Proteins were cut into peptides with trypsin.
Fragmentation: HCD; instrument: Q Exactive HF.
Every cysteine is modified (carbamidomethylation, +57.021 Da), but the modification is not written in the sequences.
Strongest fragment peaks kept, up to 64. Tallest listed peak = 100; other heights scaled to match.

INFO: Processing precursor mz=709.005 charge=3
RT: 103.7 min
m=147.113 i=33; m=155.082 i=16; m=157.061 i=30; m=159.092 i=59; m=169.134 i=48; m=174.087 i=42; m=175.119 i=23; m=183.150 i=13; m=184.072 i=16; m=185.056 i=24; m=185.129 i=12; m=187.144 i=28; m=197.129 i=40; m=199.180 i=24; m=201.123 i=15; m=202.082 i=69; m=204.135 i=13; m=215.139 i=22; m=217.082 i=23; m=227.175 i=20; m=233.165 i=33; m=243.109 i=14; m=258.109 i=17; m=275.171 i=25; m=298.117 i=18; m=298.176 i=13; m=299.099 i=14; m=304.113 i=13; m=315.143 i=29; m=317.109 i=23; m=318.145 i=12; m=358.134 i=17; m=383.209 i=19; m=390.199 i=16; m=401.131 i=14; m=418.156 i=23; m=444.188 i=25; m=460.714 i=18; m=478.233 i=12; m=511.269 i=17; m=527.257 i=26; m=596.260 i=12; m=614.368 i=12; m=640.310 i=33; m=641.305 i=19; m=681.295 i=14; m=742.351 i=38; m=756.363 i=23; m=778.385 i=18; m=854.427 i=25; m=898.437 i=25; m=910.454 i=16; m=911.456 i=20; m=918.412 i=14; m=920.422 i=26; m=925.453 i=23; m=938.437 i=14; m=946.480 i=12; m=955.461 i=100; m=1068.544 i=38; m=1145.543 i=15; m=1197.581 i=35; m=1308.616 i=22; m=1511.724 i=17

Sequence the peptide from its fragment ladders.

The 3+ precursor at m/z 709.005 corresponds to a neutral mass of 2123.993 Da.

The y ions, taken from the C-terminus, build up from water plus a proton (19.018):
y1 147.113: +128.095 = K
y2 204.135: +57.022 = G
y3 275.171: +71.036 = A
y4 390.199: +115.028 = D
y5 527.257: +137.058 = H
y6 641.305: +114.048 = N
y7 742.351: +101.046 = T
y ion 898.437: +156.086 = tentatively R, or G + V, order unknown
y ion 955.461: +57.024 = G
y ion 1068.544: +113.083 = L/I
y ion 1197.581: +129.037 = E
y ion 1511.724: +314.143 = tentatively Q + W, order unknown
MH+ minus the last y ion: 613.28 = an unassigned stretch

b series, reading in from the N-terminus, initial value a proton (1.007):
b2 202.082: +201.075 = tentatively N + S, order unknown
b3 317.109: +115.027 = D
b4 418.156: +101.047 = T

Between the cleavages of b 418.156 and y 1511.724, by the precursor mass: 196.13 = tentatively P + V, order unknown

Partial sequence: <201.075>DT<196.13><314.143>ELG<156.086>TNHDAGK. L = Leu or Ile.

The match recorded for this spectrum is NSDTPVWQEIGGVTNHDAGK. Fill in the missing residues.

201.075: NS, 201.075 by calculation
196.13: PV, 196.121 by calculation
314.143: WQ, 314.138 by calculation
156.086: GV, 156.090 by calculation
The whole peptide comes to 2123.987 Da, against 2123.993 measured.

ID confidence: near certain, 99%
Interpreted peaks: {"147.113": "y1", "159.092": "imm(W)", "169.134": "int PV-CO", "174.087": "a2", "184.072": "b2-H2O", "185.056": "b2-NH3", "197.129": "int PV", "201.123": "int VT", "202.082": "b2", "204.135": "y2", "217.082": "int DT", "258.109": "int QE", "275.171": "y3", "298.176": "int TPV", "299.099": "b3-H2O", "304.113": "int SDT", "315.143": "int WQ", "317.109": "b3", "383.209": "int PVW", "390.199": "y4", "401.131": "b4-NH3", "418.156": "b4", "444.188": "int WQE", "478.233": "y10²⁺", "511.269": "int PVWQ", "527.257": "y5", "640.310": "int PVWQE", "641.305": "y6", "742.351": "y7", "756.363": "y14²⁺", "854.427": "y16²⁺", "898.437": "y9", "938.437": "y10-NH3", "955.461": "y10", "1068.544": "y11", "1197.581": "y12", "1308.616": "y13-NH3", "1511.724": "y14"}